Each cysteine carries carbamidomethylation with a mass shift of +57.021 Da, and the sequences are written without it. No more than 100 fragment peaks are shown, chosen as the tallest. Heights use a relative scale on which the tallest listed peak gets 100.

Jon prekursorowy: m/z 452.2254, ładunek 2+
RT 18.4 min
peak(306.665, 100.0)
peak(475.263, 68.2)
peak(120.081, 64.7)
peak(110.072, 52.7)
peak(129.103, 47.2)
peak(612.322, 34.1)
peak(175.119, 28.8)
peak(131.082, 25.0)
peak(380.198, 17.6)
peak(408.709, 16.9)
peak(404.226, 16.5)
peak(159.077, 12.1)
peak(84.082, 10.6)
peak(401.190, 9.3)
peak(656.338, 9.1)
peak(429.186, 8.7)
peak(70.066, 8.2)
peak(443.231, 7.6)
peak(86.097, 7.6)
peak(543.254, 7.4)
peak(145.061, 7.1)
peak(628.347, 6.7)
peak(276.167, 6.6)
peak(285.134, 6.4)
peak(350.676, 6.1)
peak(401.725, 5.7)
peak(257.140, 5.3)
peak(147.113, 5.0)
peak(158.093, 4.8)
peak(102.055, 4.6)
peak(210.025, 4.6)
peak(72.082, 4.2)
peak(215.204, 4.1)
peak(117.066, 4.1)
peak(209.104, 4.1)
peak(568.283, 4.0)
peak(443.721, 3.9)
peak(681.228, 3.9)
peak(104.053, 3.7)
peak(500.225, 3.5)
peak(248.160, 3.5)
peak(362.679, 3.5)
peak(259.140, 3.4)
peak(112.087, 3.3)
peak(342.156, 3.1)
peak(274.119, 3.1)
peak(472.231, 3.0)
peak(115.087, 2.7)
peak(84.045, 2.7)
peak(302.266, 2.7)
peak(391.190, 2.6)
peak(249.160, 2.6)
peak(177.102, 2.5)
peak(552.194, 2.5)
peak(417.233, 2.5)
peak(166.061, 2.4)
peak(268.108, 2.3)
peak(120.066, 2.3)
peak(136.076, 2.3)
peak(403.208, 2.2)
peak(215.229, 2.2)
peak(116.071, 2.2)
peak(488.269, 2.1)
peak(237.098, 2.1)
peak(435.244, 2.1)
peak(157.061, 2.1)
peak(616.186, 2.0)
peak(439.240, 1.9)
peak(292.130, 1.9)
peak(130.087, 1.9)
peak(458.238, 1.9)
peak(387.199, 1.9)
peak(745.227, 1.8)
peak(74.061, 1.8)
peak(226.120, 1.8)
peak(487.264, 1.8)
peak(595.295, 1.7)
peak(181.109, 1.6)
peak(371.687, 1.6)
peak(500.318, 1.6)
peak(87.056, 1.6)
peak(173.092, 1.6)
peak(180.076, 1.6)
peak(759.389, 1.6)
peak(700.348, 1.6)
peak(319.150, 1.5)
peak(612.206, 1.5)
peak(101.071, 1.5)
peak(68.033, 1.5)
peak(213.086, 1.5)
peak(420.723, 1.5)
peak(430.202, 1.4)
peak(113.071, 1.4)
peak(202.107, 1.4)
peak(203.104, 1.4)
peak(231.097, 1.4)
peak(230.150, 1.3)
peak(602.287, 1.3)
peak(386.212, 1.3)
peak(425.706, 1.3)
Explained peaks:
175.119  y1 +R
276.167  y2 +T
404.226  y3 +Q
475.263  y4 +A
612.322  y5 +H
306.665  y5++
759.389  y6 +F
380.198  y6++
408.709  y7++ +G
145.061  b2 +SG
292.130  b3 +F
429.186  b4 +H
500.225  b5 +A
158.093  y1-NH3
259.140  y2-NH3
386.212  y3-H2O
387.199  y3-NH3
458.238  y4-NH3
595.295  y5-NH3
371.687  y6-NH3++
274.119  b3-H2O
117.066  a2
472.231  a5
181.109  internal HA-CO
209.104  internal HA
257.140  internal FH-CO
285.134  internal FH
342.156  internal GFH
74.061  imm. T
84.045  imm. Q-NH3
101.071  imm. Q
110.072  imm. H
112.087  imm. R-NH3
120.081  imm. F
Call: SGFHAQTR 99%
Chemical formula: C38H58N14O12; Calculated monoisotopic mass: 902.4359 Da; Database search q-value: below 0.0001; Protein's organism: Ectocarpus siliculosus; Measured neutral mass: 902.436 Da; Stretches of unproven order: none

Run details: Sampled organism(s): Ectocarpus siliculosus. Conditions of this sample: strain: Ec32; material: histones from isolated nuclei; extract: acid-extracted histones, SDS-PAGE gel band, protease digest. Cleavage enzyme: trypsin. The mass spectrometer used was Q Exactive HF-X, with HCD as the fragmentation method.